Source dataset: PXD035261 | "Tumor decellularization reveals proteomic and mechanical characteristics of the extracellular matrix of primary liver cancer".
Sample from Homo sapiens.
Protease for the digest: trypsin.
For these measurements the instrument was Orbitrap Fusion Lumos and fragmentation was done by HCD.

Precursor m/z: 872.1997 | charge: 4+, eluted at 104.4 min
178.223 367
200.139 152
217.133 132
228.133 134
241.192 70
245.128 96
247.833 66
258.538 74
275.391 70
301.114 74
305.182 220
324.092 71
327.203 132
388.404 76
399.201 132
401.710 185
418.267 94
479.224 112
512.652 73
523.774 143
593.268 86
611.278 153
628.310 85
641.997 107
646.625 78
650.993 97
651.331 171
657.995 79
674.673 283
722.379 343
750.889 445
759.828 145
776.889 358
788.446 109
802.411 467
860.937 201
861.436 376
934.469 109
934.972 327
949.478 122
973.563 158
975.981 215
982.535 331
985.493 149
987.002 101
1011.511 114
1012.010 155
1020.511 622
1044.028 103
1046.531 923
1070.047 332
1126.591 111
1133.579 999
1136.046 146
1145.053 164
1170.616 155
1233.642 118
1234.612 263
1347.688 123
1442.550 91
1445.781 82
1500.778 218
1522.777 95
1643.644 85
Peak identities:
m/z 802.411: y8
m/z 401.710: y8++
m/z 949.478: y9
m/z 1046.531: y10
m/z 523.774: y10++
m/z 1234.612: y12
m/z 1347.688: y13
m/z 776.889: b16++
m/z 860.937: b18++
m/z 934.469: b19++
m/z 1020.511: b21++
m/z 1070.047: b22++
m/z 1126.591: b23++
m/z 982.535: y10-CH4SO
m/z 1170.616: y12-CH4SO
m/z 1500.778: y15-NH3
m/z 750.889: y15-NH3++
m/z 975.981: b20-H2O++
m/z 1011.511: b21-H2O++
m/z 217.133: internal PF-CO
m/z 228.133: internal GLG
m/z 245.128: internal PF
m/z 861.436: b18++ 13C
m/z 1012.010: b21-H2O++ 13C
ID: GGKPQ[Deamidated]FGLGELSAHATPAFTAVLTSPFPASGM[Oxidation]PVK (prob. 0.45); GGKPQ[Deamidated]FGLGELSAHATPAFTAVLTSPFP[Oxidation]ASGMPVK (prob. 0.15); GGKPQ[Deamidated]FGLGELSAHATPAFTAVLTSPFPASGMP[Oxidation]VK (prob. 0.15)
Precursor neutral mass: 3484.770 Da